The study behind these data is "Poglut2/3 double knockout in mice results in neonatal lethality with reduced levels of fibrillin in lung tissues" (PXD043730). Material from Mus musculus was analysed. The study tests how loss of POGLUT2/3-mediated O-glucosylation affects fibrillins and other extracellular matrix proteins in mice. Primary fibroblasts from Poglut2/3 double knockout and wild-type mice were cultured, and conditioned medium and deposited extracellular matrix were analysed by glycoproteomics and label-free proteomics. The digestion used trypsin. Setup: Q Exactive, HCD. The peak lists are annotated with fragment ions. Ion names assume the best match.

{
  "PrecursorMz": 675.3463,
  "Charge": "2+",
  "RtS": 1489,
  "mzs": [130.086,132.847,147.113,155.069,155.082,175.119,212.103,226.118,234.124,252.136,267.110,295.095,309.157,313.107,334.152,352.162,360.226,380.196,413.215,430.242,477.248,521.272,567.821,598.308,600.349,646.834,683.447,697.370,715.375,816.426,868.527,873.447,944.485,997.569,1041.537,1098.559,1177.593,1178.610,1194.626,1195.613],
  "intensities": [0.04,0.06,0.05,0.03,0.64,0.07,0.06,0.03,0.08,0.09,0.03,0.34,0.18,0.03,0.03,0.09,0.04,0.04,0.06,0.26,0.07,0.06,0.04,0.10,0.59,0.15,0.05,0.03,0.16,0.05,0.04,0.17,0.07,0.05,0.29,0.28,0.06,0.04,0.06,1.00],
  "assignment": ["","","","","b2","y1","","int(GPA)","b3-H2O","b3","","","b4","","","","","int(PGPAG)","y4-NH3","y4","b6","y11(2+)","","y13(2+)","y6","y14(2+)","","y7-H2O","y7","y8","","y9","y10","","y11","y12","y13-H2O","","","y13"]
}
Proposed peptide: GPPGPAGTN[Deamidated]GIPGTR
Confidence: 99%
Modifications: deamidation on N9; Calculated mass: 1348.6735 Da; Mass error: +3.3 ppm; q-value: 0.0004; From protein: Collagen alpha-1(III) chain (Col3a1, P08121); Location: 413-427; Neutral mass: 1348.678 Da; Stretches of unproven order: G10-I11, P12-T14